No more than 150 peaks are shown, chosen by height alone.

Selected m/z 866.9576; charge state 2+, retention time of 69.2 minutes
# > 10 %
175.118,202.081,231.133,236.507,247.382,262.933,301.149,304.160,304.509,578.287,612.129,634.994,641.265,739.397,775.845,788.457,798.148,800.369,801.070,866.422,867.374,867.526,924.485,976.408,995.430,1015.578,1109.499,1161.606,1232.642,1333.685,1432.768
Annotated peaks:
175.118: y(1) +R
304.160: y(2) +E
1161.606: y(10)
1232.642: y(11) +A
1333.685: y(12) +T
1432.768: y(13) +V
202.081: b(2) +SN
301.149: b(3) +V
Putative peptide: SNVVTASTSIQLLDER
Posterior probability: 90%
Close rivals: none
Modifications: none
Calculated monoisotopic mass: 1731.9003 Da
Precursor error: +0.2 ppm
Cleavages seen: 7 of 15
Protein match: Voltage-dependent calcium channel subunit alpha-2/delta-3 (CACNA2D3, Q8IZS8)
Residues: 795-810
Precursor neutral mass: 1731.901 Da
Stretches of unproven order: S1-N2, S7-D14

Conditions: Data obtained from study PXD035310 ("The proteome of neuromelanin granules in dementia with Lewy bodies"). Sample organism: Homo sapiens. Protein cleavage by trypsin. Fragmentation was carried out by HCD, with Orbitrap Fusion Lumos as the instrument.